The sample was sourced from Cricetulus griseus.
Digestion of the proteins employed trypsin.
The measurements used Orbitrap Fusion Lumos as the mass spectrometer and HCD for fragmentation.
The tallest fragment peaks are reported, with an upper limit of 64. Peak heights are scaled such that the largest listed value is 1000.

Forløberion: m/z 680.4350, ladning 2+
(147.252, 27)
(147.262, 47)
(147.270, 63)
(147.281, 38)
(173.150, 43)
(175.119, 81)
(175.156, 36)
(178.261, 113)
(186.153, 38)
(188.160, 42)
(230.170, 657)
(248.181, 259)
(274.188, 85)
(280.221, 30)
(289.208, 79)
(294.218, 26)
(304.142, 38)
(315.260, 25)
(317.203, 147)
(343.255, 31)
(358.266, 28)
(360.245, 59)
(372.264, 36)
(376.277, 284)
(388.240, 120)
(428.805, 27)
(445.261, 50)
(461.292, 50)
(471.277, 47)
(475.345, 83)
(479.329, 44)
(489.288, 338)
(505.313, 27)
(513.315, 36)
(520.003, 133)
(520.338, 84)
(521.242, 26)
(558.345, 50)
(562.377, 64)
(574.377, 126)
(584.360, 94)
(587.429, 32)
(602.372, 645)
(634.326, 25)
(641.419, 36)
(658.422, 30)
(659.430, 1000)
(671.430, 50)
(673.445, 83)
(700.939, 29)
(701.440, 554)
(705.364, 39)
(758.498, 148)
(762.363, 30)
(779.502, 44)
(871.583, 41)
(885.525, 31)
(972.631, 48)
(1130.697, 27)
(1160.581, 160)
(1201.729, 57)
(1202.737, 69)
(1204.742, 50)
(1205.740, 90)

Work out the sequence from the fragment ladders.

The precursor at m/z 680.4350 with charge 2+ has a neutral mass of 1358.855 Da.

y ions, from the C-terminus, starting at water plus a proton (19.018):
y1 376.277: +357.259 = K(+229.16)
y2 475.345: +99.068 = V
y3 562.377: +87.032 = S
y4 659.430: +97.053 = P
y5 758.498: +99.068 = V
y6 871.583: +113.085 = L/I
y7 972.631: +101.048 = T
Remainder from the last y ion to MH+: 387.23 = a gap that could be A + S, or G + T, after taking off the terminal +229.16

b series | from N-terminus | start H+ (1.007):
b1 317.203: +316.196 = S with the terminal +229.16
b2 388.240: +71.037 = A
b3 489.288: +101.048 = T
b4 602.372: +113.084 = L/I
b5 701.440: +99.068 = V
b7 885.525: +184.085 = a gap that could be P + S
Last b ion to whole peptide (MH+, less water): 456.33 = a gap that could be K(+229.16) + V

Answer: the peptide is [+229.1629]-SATLVPSVK[+229.1629], with calculated mass 1358.854 Da. Note that the steps do not separate L from I.

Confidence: 99%
Fragment matches:
| m/z | ion |
|---|---|
| 376.277 | y1 |
| 475.345 | y2 |
| 562.377 | y3 |
| 659.430 | y4 |
| 758.498 | y5 |
| 871.583 | y6 |
| 972.631 | y7 |
| 317.203 | b1 |
| 388.240 | b2 |
| 489.288 | b3 |
| 602.372 | b4 |
| 701.440 | b5 |
| 885.525 | b7 |
| 358.266 | y1-H2O |
| 641.419 | y4-H2O |
| 471.277 | b3-H2O |
| 584.360 | b4-H2O |
| 289.208 | a1 |
| 360.245 | a2 |
| 461.292 | a3 |
| 574.377 | a4 |
| 673.445 | a5 |
| 671.430 | parent-H2O++ |
| 230.170 | tag ion |